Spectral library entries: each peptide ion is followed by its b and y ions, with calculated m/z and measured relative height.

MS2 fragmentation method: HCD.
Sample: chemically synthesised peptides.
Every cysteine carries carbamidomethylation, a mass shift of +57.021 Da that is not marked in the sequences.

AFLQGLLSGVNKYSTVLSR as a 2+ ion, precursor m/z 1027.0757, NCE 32
[175.119, 0.20] "y1"
[219.113, 0.45] "b2"
[262.151, 0.11] "y2"
[332.197, 0.27] "b3"
[375.235, 0.20] "y3"
[460.255, 0.06] "b4"
[474.303, 0.10] "y4"
[517.277, 0.26] "b5"
[575.351, 0.05] "y5"
[630.361, 0.28] "b6"
[655.857, 0.06] "y12^2+"
[662.383, 0.21] "y6"
[712.399, 0.08] "y13^2+"
[743.445, 0.08] "b7"
[797.452, 0.28] "y15^2+"
[825.446, 0.23] "y7"
[861.481, 0.29] "y16^2+"
[918.023, 0.27] "y17^2+"
[953.541, 0.14] "y8"
[986.567, 0.06] "b10"
[1067.584, 0.42] "y9"
[1166.653, 0.12] "y10"
[1223.674, 0.52] "y11"
[1310.706, 1.00] "y12"
[1423.790, 0.58] "y13"
[1536.874, 0.12] "y14"
[1593.896, 0.33] "y15"
[1721.954, 0.08] "y16"

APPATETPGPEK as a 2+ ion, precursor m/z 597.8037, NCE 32
[147.113, 0.15] "y1"
[169.097, 1.00] "b2"
[527.282, 0.46] "y5"
[562.285, 0.32] "y11^2+"
[628.330, 0.17] "y6"
[858.420, 0.11] "y8"
[929.457, 0.09] "y9"
[1026.510, 0.77] "y10"

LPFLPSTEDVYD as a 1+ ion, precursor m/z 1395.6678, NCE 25
[211.144, 0.01] "b2"
[358.213, 0.11] "b3"
[471.297, 0.09] "b4"
[568.349, 0.03] "b5"
[655.381, 0.07] "b6"
[756.429, 0.06] "b7"
[885.472, 0.13] "b8"
[925.379, 1.00] "y8"
[1000.499, 0.28] "b9"
[1038.463, 0.20] "y9"
[1099.567, 0.64] "b10"
[1185.531, 0.04] "y10"
[1262.630, 0.28] "b11"
[1282.584, 0.10] "y11"

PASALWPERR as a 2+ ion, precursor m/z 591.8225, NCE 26
[169.097, 0.09] "b2"
[175.119, 0.55] "y1"
[256.129, 0.04] "b3"
[327.166, 0.18] "b4"
[331.220, 1.00] "y2"
[440.250, 0.29] "b5"
[507.778, 0.09] "y8^2+"
[543.296, 0.05] "y9^2+"
[557.315, 0.31] "y4"
[626.330, 0.33] "b6"
[743.395, 0.24] "y5"
[852.425, 0.52] "b8"
[1008.526, 0.25] "b9"

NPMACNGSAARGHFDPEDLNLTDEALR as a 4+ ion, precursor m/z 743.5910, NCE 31
[175.119, 0.50] "y1"
[212.103, 0.31] "b2"
[288.203, 0.09] "y2"
[343.143, 0.28] "b3"
[359.240, 0.21] "y3"
[409.224, 0.03] "y7^2+"
[414.181, 0.09] "b4"
[488.283, 0.59] "y4"
[574.211, 0.03] "b5"
[603.310, 0.56] "y5"
[643.265, 0.07] "b18^3+"
[704.357, 1.00] "y6"
[793.833, 0.24] "b15^2+"
[817.441, 0.41] "y7"
[931.484, 0.35] "y8"
[964.394, 0.13] "b18^2+"
[1044.568, 0.07] "y9"
[1142.551, 0.08] "y21^2+"
[1159.595, 0.09] "y10"
[1385.691, 0.04] "y12"

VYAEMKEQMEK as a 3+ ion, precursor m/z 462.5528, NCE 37
[147.113, 0.84] "y1"
[263.139, 0.26] "b2"
[268.131, 0.03] "y4^2+"
[276.155, 0.41] "y2"
[396.700, 0.21] "y6^2+"
[407.196, 0.41] "y3"
[462.220, 0.23] "y7^2+"
[463.219, 0.04] "b4"
[526.741, 0.04] "y8^2+"
[535.254, 0.43] "y4"
[562.260, 0.28] "y9^2+"
[664.297, 1.00] "y5"
[792.392, 0.88] "y6"
[923.432, 0.71] "y7"
[1052.475, 0.23] "y8"
[1123.512, 0.10] "y9"

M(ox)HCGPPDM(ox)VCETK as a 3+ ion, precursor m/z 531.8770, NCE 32
[147.113, 0.13] "y1"
[223.070, 0.01] "b3^2+"
[248.160, 0.32] "y2"
[251.580, 0.06] "b4^2+"
[269.121, 0.02] "y4^2+"
[285.102, 0.21] "b2"
[300.107, 0.28] "b5^2+"
[318.655, 0.02] "y5^2+"
[348.633, 0.08] "b6^2+"
[377.203, 0.07] "y3"
[392.172, 0.04] "y6^2+"
[406.147, 0.21] "b7^2+"
[445.132, 0.15] "b3"
[479.664, 0.14] "b8^2+"
[498.212, 0.10] "y8^2+"
[502.154, 1.00] "b4"
[537.234, 0.63] "y4"
[546.739, 0.08] "y9^2+"
[599.206, 0.18] "b5"
[636.302, 0.40] "y5"
[783.338, 0.24] "y6"
[811.286, 0.19] "b7"
[898.365, 0.23] "y7"
[958.322, 0.07] "b8"
[995.417, 0.31] "y8"
[1057.390, 0.01] "b9"

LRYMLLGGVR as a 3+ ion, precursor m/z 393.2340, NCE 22
[166.108, 0.01] "y3^2+"
[175.119, 0.03] "y1"
[194.619, 0.03] "y4^2+"
[217.132, 0.01] "b3^2+"
[251.161, 0.09] "y5^2+"
[270.192, 0.01] "b2"
[274.187, 0.02] "y2"
[282.652, 0.02] "b4^2+"
[307.703, 0.01] "y6^2+"
[331.209, 0.08] "y3"
[339.194, 0.04] "b5^2+"
[373.223, 0.01] "y7^2+"
[388.230, 1.00] "y4"
[395.736, 0.01] "b6^2+"
[433.256, 0.04] "b3"
[501.314, 0.34] "y5"
[564.296, 0.29] "b4"
[614.398, 0.04] "y6"
[677.380, 0.62] "b5"
[790.464, 0.03] "b6"

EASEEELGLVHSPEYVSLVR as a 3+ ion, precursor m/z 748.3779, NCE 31
[175.119, 0.26] "y1"
[201.087, 0.25] "b2"
[288.119, 0.10] "b3"
[474.303, 0.20] "y4"
[573.372, 0.16] "y5"
[593.814, 0.54] "y10^2+"
[643.349, 0.11] "y11^2+"
[675.247, 0.05] "b6"
[728.401, 0.50] "y13^2+"
[736.435, 0.15] "y6"
[784.943, 0.40] "y14^2+"
[849.465, 0.22] "y15^2+"
[865.478, 0.10] "y7"
[913.986, 0.25] "y16^2+"
[962.531, 1.00] "y8"
[978.507, 0.07] "y17^2+"
[1022.023, 0.14] "y18^2+"
[1049.563, 0.72] "y9"
[1186.621, 0.46] "y10"
[1285.690, 0.13] "y11"

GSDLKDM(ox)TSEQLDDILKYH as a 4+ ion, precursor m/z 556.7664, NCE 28
[145.061, 0.60] "b2"
[156.077, 0.68] "y1"
[260.088, 0.21] "b3"
[280.663, 0.06] "y4^2+"
[319.140, 0.32] "y2"
[337.205, 0.15] "y5^2+"
[373.172, 0.11] "b4"
[382.168, 0.06] "b7^2+"
[394.719, 0.23] "y6^2+"
[432.692, 0.04] "b8^2+"
[447.235, 0.35] "y3"
[452.232, 0.26] "y7^2+"
[454.230, 0.01] "y11^3+"
[476.208, 0.02] "b9^2+"
[487.912, 0.03] "y12^3+"
[508.774, 0.43] "y8^2+"
[560.319, 0.58] "y4"
[572.803, 0.41] "y9^2+"
[616.294, 0.08] "b6"
[617.965, 0.44] "y15^3+"
[637.325, 0.52] "y10^2+"
[655.659, 0.59] "y16^3+"
[661.301, 0.02] "b12^2+"
[673.403, 0.11] "y5"
[680.841, 0.46] "y11^2+"
[694.002, 1.00] "y17^3+"
[723.012, 0.02] "y18^3+"
[731.365, 0.11] "y12^2+"
[763.329, 0.09] "b7"
[788.430, 0.20] "y6"
[804.882, 0.02] "y13^2+"
[862.396, 0.11] "y14^2+"
[864.377, 0.07] "b8"
[903.457, 0.37] "y7"
[926.443, 0.02] "y15^2+"
[951.409, 0.03] "b9"
[1016.541, 0.16] "y8"
[1080.451, 0.02] "b10"
[1144.600, 0.02] "y9"

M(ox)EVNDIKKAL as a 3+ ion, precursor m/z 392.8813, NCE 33
[132.102, 0.32] "y1"
[203.139, 0.09] "y2"
[230.168, 0.05] "y4^2+"
[277.085, 0.11] "b2"
[286.710, 0.71] "y5^2+"
[331.234, 0.39] "y3"
[344.224, 0.07] "y6^2+"
[376.154, 0.10] "b3"
[401.245, 0.22] "y7^2+"
[450.779, 0.08] "y8^2+"
[459.329, 1.00] "y4"
[572.413, 0.09] "y5"
[605.224, 0.03] "b5"
[687.440, 0.07] "y6"
[801.483, 0.08] "y7"